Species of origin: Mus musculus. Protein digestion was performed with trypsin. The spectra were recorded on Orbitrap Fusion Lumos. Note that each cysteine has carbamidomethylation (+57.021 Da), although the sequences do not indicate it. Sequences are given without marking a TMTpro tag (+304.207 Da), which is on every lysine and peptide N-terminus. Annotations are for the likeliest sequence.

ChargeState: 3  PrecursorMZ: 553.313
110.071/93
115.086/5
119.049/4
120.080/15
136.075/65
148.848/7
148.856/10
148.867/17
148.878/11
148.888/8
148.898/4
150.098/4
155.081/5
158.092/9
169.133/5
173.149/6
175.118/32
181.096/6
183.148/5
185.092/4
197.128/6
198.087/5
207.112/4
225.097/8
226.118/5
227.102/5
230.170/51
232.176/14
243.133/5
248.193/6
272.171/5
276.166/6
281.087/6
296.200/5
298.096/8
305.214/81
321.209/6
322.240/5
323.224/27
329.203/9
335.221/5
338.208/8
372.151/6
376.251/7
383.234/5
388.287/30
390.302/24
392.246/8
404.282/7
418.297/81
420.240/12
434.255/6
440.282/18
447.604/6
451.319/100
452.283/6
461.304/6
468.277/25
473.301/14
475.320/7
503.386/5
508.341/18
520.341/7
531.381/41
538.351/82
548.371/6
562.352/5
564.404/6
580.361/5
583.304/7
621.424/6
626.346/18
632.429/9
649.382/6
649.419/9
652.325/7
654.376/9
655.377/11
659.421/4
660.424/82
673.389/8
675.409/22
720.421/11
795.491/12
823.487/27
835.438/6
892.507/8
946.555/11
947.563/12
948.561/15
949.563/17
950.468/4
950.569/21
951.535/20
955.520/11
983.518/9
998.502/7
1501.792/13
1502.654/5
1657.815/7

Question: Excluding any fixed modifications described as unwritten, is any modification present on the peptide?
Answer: No, none.

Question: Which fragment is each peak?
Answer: y1 451.319; imm H 110.071; y2 538.351; b3 660.424; tag ion 305.214; b1 418.297; imm Y 136.075; b2 531.381; b4 823.487; a1 390.302; y3 675.409; a4 795.491; a5 955.520; b5 983.518; y3-H2O 2+ 329.203; a3 632.429; internal-CH 298.096; internal-HS 225.097; y3 2+ 338.208; y5 998.502; y2-H2O 520.341; y4 835.438; internal-IE 243.133; a2 503.386

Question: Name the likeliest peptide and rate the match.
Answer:
* LIEYCHSK (very high)

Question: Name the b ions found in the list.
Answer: b1, b2, b3, b4 and b5.

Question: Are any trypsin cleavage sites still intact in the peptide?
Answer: It has none.

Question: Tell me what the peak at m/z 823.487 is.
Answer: m/z 823.487 is due to b4, that is, the first 4 residues (LIEY), charge 1+.

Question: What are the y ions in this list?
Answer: y1, y2, y3, y4 and y5.